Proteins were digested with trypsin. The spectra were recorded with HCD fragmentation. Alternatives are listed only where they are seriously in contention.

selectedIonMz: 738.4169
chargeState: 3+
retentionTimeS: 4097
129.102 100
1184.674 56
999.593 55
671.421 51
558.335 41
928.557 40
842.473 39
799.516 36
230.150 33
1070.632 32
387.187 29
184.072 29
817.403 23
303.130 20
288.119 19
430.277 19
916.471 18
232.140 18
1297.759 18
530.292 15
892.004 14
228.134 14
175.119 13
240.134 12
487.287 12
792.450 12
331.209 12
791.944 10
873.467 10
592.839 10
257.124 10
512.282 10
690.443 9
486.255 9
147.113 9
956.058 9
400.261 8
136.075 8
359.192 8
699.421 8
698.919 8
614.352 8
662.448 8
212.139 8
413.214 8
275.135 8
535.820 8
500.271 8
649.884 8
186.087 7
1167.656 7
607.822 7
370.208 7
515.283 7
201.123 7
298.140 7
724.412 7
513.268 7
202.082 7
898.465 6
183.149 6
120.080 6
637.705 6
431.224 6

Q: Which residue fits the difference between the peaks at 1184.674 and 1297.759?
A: The observed gap, 113.085, agrees with the residue mass of leucine or isoleucine (L/I), 113.084.

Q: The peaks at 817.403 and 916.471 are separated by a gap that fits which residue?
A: Observed 99.068, residue mass 99.068, matched to valine (V).

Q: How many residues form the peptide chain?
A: Number of residues: 21.

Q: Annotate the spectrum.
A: y11 at 1184.674, y9 at 999.593, y6 at 671.421, y5 at 558.335, y8 at 928.557, y16(2+) at 842.473, y7 at 799.516, int. TK at 230.150, y10 at 1070.632, int. VTAD at 387.187, b2-18 at 184.072, b8 at 817.403, b3 at 303.130, int. TAD at 288.119, y4 at 430.277, b9 at 916.471, y2 at 232.140, y12 at 1297.759, b5 at 530.292, y17(2+) at 892.004, int. IN at 228.134, y1 at 175.119, y15(2+) isotope at 792.450, y3 at 331.209, y15(2+) at 791.944, y11(2+) at 592.839, int. NAA at 257.124, b5-18 at 512.282, y18(2+) at 956.058, y7(2+) at 400.261, y13(2+) isotope at 699.421, y13(2+) at 698.919, int. TK-18 at 212.139, b4-18 at 413.214, a3 at 275.135, y10(2+) at 535.820, int. NA at 186.087, y11-17 at 1167.656, b12(2+) at 607.822, int. INAA at 370.208, b10(2+) at 515.283, int. VT at 201.123, b5-17 at 513.268, b2 at 202.082, b9-18 at 898.465, y18(3+) at 637.705, b4 at 431.224

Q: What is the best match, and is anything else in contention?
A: [Carbamyl]-SATKVTADVINAAEKLQVVGR
Match confidence: secure, 99%